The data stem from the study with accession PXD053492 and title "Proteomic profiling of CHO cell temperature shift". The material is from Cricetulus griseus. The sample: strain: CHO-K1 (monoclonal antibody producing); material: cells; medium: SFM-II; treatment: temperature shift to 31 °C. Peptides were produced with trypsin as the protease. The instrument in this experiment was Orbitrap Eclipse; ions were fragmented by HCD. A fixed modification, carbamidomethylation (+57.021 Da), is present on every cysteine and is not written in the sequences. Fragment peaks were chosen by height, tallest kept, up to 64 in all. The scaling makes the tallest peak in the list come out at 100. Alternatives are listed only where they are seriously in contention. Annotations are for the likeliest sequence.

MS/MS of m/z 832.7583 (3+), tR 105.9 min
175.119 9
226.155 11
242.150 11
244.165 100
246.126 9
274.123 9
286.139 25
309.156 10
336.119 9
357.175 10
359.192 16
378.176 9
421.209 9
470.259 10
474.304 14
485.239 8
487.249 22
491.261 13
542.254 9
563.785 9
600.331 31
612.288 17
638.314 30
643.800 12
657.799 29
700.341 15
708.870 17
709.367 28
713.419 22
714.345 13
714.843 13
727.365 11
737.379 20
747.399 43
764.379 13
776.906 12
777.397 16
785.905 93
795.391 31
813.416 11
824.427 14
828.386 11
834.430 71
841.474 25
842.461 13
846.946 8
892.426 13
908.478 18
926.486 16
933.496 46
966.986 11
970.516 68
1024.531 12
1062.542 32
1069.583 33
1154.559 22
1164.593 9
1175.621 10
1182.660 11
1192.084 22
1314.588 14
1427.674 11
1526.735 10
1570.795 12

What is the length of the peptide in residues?
22 residues long.

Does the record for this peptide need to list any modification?
None.

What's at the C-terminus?
Lysine, symbol K.

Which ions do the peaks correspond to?
  244.165 y2
  359.192 y3
  487.249 y4
  600.331 y5
  713.419 y6
  841.474 y7
  970.516 y8
  1069.583 y9
  1182.660 y10
  846.946 y15^2
  1024.531 y18^2
  1192.084 y21^2
  286.139 b3
  1154.559 b11
  1314.588 b12
  657.799 b12^2
  1427.674 b13
  714.345 b13^2
  1526.735 b14
  828.386 b15^2
  892.426 b16^2
  226.155 y2-H2O
  336.119 int GDY
  470.259 int LVEQ
  714.843 b13^2 isotope

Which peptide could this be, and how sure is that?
{"IGDYVQQHGGVCLVEQLLQDPK": "99%"}
Probably mixed in: LQDGQALSIPGPGSLEVSGTDSIVR, 3+, precursor 832.77. Ions: y1 175.119, b2 242.150, b3 357.175, y4 474.304, b5 542.254, y7 747.399, y8 834.430, b9 926.486, y9 933.496, y10 1062.542, y11 1175.621, y16 1570.795